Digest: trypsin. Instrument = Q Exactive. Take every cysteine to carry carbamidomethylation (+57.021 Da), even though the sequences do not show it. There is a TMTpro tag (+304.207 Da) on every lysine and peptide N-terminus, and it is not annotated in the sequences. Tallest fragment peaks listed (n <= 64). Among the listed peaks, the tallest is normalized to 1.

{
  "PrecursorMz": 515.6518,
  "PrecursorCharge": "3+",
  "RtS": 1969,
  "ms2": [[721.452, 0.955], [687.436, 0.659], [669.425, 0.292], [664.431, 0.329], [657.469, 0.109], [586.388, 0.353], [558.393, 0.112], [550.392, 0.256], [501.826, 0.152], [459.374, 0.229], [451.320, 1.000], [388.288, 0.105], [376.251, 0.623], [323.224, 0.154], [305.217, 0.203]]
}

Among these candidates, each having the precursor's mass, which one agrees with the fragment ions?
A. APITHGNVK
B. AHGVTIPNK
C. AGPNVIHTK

Candidate A: APITHGNVK. Matched b and y ions by option: 7 for A, 2 for B and 2 for C.

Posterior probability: 0.99
Labelled peaks: 451.320 = y1; 550.392 = y2; 664.431 = y3; 721.452 = y4; 376.251 = b1; 586.388 = b3; 687.436 = b4; 669.425 = b4-H2O; 558.393 = a3; 305.217 = cleaved tag